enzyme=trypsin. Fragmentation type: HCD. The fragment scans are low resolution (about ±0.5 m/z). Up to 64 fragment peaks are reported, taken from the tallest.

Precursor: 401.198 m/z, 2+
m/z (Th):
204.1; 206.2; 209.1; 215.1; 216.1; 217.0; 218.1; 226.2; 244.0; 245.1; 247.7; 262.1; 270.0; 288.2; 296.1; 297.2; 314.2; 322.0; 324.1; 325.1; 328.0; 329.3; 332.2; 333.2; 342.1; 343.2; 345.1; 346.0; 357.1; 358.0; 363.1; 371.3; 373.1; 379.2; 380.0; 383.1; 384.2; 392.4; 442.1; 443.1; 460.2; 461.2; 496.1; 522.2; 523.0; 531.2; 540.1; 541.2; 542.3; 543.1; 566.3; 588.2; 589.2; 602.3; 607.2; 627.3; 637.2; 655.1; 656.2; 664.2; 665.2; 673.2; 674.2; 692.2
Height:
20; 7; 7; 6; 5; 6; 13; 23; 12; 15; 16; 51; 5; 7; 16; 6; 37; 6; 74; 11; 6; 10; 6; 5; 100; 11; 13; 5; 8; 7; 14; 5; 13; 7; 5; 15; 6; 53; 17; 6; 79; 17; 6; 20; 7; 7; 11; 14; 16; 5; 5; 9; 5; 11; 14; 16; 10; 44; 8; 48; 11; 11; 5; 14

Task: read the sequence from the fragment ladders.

Taking the precursor at m/z 401.198 with its charge of 2+, we get a neutral mass of 800.381 Da.

The y ladder begins at 19.018 (water plus a proton) and is read from the C-terminus:
y2 262.1: +243.1 = a gap that may be D + K/Q, or E + N, or G + W, or R + S (this step gives no order)
y3 363.1: +101.0 = T
y4 460.2: +97.1 = P
y5 607.2: +147.0 = F
y6 664.2: +57.0 = G
From: last y ion; to: whole peptide (MH+); difference: 137.2 = H

b series, read from the N-terminus, starting from a proton (1.007):
b? 342.1: +341.1 = a stretch of undetermined residues
b? 540.1: +198.0 = a gap that may be P + T, or V + V (this step gives no order)
b? 655.1: +115.0 = D
What is left from the last b ion to MH+ less water: 128.3 = K/Q

With a calculated mass of 800.382 Da, HGFPTDK is the matched peptide. The mass differences alone cannot distinguish K from Q.

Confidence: 99%
What each peak is: 262.1 = y2; 363.1 = y3; 460.2 = y4; 607.2 = y5; 664.2 = y6; 342.1 = b3; 540.1 = b5; 655.1 = b6; 244.0 = y2-H2O; 345.1 = y3-H2O; 442.1 = y4-H2O; 324.1 = b3-H2O; 522.2 = b5-H2O; 637.2 = b6-H2O; 314.2 = a3; 392.4 = prec-H2O^2+; 461.2 = y4 iso1; 523.0 = b5-H2O iso1; 656.2 = b6 iso1; 665.2 = y6 iso1